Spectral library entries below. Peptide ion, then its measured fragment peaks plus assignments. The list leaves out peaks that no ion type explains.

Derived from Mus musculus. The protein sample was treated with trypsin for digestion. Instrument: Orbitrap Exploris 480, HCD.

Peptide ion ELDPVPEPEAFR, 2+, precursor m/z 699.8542
* 120.081	6 [F immonium]
* 169.134	24 [int(PV-CO)]
* 175.119	6 [y1]
* 197.129	16 [int(PV)]
* 213.088	5 [int(DP)]
* 215.139	11 [a2]
* 225.124	8 [b2-H2O]
* 227.103	6 [int(PE)]
* 312.156	6 [int(DPV)]
* 340.151	9 [b3-H2O]
* 358.162	6 [b3]
* 423.212	15 [y7++]
* 437.202	6 [b4-H2O]
* 619.321	18 [y5]
* 845.416	100 [y7]
* 877.426	8 [b8]
* 1041.538	28 [y9]
* 1156.565	6 [y10]
Chance of being right: 90%

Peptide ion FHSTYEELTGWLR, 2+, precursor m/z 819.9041
* 110.071	15 [H immonium]
* 120.081	16 [F immonium]
* 136.076	12 [Y immonium]
* 175.120	12 [y1]
* 257.140	20 [a2]
* 285.135	86 [b2]
* 372.168	14 [b3]
* 455.204	9 [b4-H2O]
* 632.352	9 [y5]
* 737.354	13 [y12-H2O++]
* 746.363	23 [y12++]
* 810.892	31 [p-H2O++]
* 874.473	10 [y7]
* 1003.524	17 [y8]
* 1166.577	20 [y9]
* 1267.633	25 [y10]
* 1336.648	13 [y11-H2O]
* 1354.672	100 [y11]
Chance of being right: 99%

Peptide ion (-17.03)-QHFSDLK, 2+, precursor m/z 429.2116
* 110.071	55 [H immonium]
* 120.081	68 [F immonium]
* 129.102	100 [y1-H2O]
* 130.086	36 [y1-NH3]
* 147.113	61 [y1]
* 221.104	40 [a2]
* 249.098	72 [b2]
* 260.198	60 [y2]
* 396.167	21 [b3]
* 462.256	13 [y4]
* 580.211	17 [b5-H2O]
* 598.227	49 [b5]
* 609.325	33 [y5]
Chance of being right: 95%

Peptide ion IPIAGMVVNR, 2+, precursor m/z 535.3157
* 175.119	25 [y1]
* 183.149	59 [a2]
* 211.144	43 [b2]
* 282.181	11 [int(PIA)]
* 478.770	57 [y9++]
* 675.361	35 [y6]
* 746.395	100 [y7]
* 859.481	33 [y8]
* 956.536	15 [y9]
Chance of being right: 99%